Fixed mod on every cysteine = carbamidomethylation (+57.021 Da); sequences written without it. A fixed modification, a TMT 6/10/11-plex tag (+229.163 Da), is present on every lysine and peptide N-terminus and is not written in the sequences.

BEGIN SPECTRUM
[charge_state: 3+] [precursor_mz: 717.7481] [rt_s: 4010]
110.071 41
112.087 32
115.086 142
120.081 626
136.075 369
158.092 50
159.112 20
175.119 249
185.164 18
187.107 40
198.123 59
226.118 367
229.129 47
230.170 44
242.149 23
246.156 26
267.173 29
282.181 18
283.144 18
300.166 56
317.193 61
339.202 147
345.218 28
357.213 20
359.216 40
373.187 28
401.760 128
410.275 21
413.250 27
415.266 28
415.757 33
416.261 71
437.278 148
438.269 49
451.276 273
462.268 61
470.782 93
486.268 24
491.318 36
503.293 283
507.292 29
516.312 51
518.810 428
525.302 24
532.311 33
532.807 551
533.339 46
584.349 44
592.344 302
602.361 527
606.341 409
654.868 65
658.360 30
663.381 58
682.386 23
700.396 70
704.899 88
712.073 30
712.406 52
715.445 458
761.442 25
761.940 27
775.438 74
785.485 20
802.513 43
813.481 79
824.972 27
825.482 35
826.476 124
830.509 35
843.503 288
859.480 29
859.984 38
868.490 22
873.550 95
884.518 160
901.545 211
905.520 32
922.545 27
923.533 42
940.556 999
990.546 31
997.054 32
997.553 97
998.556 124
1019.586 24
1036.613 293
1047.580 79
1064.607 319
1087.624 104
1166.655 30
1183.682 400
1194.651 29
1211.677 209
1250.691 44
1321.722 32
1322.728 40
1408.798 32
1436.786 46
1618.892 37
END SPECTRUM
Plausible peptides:
* FRPSIAYFPQIVSVAAR - 99%
PTMs: only the fixed ones
Monoisotopic mass: 2150.2203 Da
Precursor error: +1.0 ppm
Intensity explained: 82%
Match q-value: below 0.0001
From protein: Isochorismatase domain-containing protein 2A (Isoc2a, P85094)
Neutral mass: 2150.222 Da
Residues whose order the peaks leave open: F1-R2, P3-S4
Fragment assignments: R-17 immonium at 112.087, F immonium at 120.081, Y immonium at 136.075, y1-17 at 158.092, VS-28 internal at 159.112, y1 at 175.119, VS internal at 187.107, PQ-28 internal at 198.123, PQ internal at 226.118, y2-17 at 229.129, intact tag at 230.170, QI internal at 242.149, y2 at 246.156, b2^2 at 267.173, y3-17 at 300.166, y3 at 317.193, PQI internal at 339.202, VSVA internal at 357.213, b4^2 at 359.216, FPQ internal at 373.187, y8-18^2 at 413.250, b5^2 at 415.757, y4 at 416.261, PQIV internal at 438.269, b6^2 at 451.276, y9-17^2 at 462.268, y9^2 at 470.782, y5-17 at 486.268, y5 at 503.293, b2-17 at 516.312, PQIVS internal at 525.302, b7^2 at 532.807, b2 at 533.339, y6-18 at 584.349, y6 at 602.361, b8^2 at 606.341, b9^2 at 654.868, b4-17 at 700.396, precursor-17^3 at 712.073, precursor-17^3 M+1 at 712.406, y7 at 715.445, b11^2 at 775.438, a5 at 802.513, b5-17 at 813.481, b12^2 at 824.972, y8-17 at 826.476, b5 at 830.509, y8 at 843.503, b13-18^2 at 859.480, b13-18^2 M+1 at 859.984, b13^2 at 868.490, a6 at 873.550, b6-17 at 884.518, b6 at 901.545, y9-18 at 922.545, y9-17 at 923.533, y9 at 940.556, a7 at 1036.613, b7-17 at 1047.580, b7 at 1064.607, y10 at 1087.624, a8 at 1183.682, b8-17 at 1194.651, b8 at 1211.677, y11 at 1250.691, y12 at 1321.722, y12 M+1 at 1322.728, a10 at 1408.798, b10 at 1436.786, y15 at 1618.892

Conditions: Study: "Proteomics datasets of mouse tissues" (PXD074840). organism=Mus musculus. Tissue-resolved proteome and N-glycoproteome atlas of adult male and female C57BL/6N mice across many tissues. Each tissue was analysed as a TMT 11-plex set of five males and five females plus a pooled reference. Experimental condition: strain: C57BL/6N; sex: male and female mixed in TMT set. The protein sample was treated with trypsin for digestion. Tandem mass spectra were obtained on Orbitrap Exploris 240 by means of HCD fragmentation.